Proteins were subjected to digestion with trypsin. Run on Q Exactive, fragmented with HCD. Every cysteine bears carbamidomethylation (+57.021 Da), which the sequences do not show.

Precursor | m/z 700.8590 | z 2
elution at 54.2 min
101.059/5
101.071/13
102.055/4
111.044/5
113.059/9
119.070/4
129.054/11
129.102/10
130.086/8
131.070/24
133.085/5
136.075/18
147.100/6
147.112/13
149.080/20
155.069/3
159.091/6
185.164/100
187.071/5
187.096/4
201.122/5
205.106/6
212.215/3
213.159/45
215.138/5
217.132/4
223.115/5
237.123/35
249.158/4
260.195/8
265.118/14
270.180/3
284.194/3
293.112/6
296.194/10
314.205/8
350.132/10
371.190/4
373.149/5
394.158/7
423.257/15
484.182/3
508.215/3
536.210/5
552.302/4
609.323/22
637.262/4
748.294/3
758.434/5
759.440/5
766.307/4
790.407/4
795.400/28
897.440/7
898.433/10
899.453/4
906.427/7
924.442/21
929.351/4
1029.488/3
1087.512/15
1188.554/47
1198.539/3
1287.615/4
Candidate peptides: {"IVTYEWGEYIK": 0.99}
Theoretical neutral mass: 1399.7024 Da | Mass error: +0.8 ppm | Explained intensity: 70% | Precursor neutral mass: 1399.703 Da
Matched peaks:
147.112,y1
260.195,y2
423.257,y3
552.302,y4
609.323,y5
795.400,y6
924.442,y7
1087.512,y8
1188.554,y9
1287.615,y10
213.159,b2
314.205,b3
129.102,y1-18
130.086,y1-17
906.427,y7-18
296.194,b3-18
185.164,a2
187.071,int GE
201.122,int VT
237.123,int TY-28
265.118,int TY
293.112,int YE
350.132,int GEY
373.149,int EWG
394.158,int TYE
536.210,int YEWG
102.055,imm. E
136.075,imm. Y
159.091,imm. W